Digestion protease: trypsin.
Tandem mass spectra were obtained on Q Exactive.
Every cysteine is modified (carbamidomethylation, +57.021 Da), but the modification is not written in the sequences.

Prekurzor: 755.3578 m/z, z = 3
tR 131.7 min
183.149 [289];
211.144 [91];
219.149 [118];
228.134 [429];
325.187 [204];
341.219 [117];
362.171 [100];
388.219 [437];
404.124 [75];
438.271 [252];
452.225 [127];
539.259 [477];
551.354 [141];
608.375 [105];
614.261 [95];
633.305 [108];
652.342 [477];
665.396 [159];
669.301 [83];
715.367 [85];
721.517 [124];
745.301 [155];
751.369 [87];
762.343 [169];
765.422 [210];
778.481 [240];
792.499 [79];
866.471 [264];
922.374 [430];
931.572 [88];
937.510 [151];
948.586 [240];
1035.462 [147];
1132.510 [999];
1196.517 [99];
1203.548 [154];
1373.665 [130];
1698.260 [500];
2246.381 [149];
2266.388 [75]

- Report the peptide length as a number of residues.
  It has 19 residues.

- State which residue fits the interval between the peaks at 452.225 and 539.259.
  The gap comes to 87.034. The residue that fits is serine (S), residue mass 87.032.

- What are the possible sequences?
  VFDFELSNEDMATLLSYNR, confident, 99%

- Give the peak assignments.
  m/z 219.149: a2+
m/z 362.171: b3+
m/z 452.225: y3+
m/z 539.259: y4+
m/z 652.342: y5+
m/z 751.369: b6+
m/z 765.422: y6+
m/z 866.471: y7+
m/z 937.510: y8+
m/z 1196.517: b10+
Apparently also in the isolation window: LNLPINIIGLAPLCENMPSGK/3 at m/z 755.41, with b2+ 228.134, b3+ 341.219, y4+ 388.219, b4+ 438.271, b5+ 551.354, y6+ 633.305, b6+ 665.396, y7+ 762.343, b7+ 778.481, y8+ 922.374, b9+ 948.586, y9+ 1035.462, y10+ 1132.510, y11+ 1203.548